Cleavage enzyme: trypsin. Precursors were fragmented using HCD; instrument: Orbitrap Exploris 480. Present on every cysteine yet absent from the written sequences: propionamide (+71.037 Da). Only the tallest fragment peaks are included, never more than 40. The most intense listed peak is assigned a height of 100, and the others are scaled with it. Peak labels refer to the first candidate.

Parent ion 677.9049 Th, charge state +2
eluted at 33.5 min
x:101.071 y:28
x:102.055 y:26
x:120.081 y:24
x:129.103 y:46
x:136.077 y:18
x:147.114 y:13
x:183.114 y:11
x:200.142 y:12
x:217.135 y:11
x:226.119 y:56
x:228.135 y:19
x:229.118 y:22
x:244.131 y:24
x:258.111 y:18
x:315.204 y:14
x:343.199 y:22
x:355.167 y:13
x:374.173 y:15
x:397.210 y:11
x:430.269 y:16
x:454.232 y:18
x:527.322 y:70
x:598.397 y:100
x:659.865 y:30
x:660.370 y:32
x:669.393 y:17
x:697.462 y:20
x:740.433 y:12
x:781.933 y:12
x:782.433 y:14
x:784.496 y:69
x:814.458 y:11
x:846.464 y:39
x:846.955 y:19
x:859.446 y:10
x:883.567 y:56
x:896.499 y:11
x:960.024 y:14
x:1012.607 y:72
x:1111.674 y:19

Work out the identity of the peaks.
Imm-E: 102.06
y1-H2O+: 129.10
y1+: 147.11
b3-H2O+: 226.12
VE internal: 229.12
b3+: 244.13
a4+: 315.20
b4+: 343.20
b5-H2O+: 454.23
y6+: 598.40
parent-NH3++: 669.39
y7+: 697.46
y8+: 784.50
y9+: 883.57
y10+: 1012.61
y11+: 1111.67

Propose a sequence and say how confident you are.
GSVVEVSVPAGLLK
Assignment confidence: 99%
Other contenders: none in contention